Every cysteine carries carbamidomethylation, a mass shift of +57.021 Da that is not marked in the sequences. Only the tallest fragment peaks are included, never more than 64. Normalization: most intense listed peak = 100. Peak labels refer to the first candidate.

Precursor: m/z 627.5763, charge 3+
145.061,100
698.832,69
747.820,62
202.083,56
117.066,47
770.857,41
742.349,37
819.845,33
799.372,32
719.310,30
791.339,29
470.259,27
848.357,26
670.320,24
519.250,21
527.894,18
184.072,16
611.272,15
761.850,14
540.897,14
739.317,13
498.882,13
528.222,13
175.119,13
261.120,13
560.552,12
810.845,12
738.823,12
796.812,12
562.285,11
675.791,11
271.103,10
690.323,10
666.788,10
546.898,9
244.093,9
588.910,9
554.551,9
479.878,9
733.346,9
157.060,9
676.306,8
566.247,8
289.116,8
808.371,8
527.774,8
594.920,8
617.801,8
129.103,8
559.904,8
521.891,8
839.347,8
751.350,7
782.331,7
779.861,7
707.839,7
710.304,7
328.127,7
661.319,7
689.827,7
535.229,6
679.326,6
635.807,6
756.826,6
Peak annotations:
a2: 117.066
b2: 145.061
y1: 175.119
b3-H2O: 184.072
b3: 202.083
a4: 261.120
b4-H2O: 271.103
b4: 289.116
b5-H2O: 328.127
y8-H3PO4²⁺: 470.259
y8²⁺: 519.250
y9-H3PO4²⁺: 527.774
y14³⁺: 560.552
precursor-H3PO4³⁺: 594.920
y10-H3PO4²⁺: 611.272
y11-H3PO4²⁺: 675.791
y12-H3PO4²⁺: 719.310
y13-H3PO4²⁺: 747.820
y14-H3PO4²⁺: 791.339
y13²⁺: 796.812
y15-H3PO4²⁺: 819.845
y16-H3PO4²⁺: 848.357
Best match: SGGSGSES(ph)DHTTRS(ph)SLR [long shot] / SGGSGSES(ph)DHTTRSS(ph)LR [long shot] / SGGSGSES(ph)DHTT(ph)RSSLR [long shot] / SGGSGSES(ph)DHT(ph)TRSSLR [long shot]
Same sequence; the site is what is uncertain.
Protein match: Segment polarity protein dishevelled homolog DVL-3 (DVL3, Q92997)
Position in protein: 598-614

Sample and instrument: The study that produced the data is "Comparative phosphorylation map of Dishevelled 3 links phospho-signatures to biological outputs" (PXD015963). The sample under study is from Homo sapiens. Recorded for this sample: strain: HEK293T; material: cells, anti-FLAG immunoprecipitate (DVL3 gel band); genotype: FLAG-DVL3 overexpression; treatment: CK1ε co-expression; extract: TiO2 phosphopeptide enrichment. Proteolysis was carried out with trypsin. Instrument = LTQ Orbitrap Elite; fragmentation = HCD.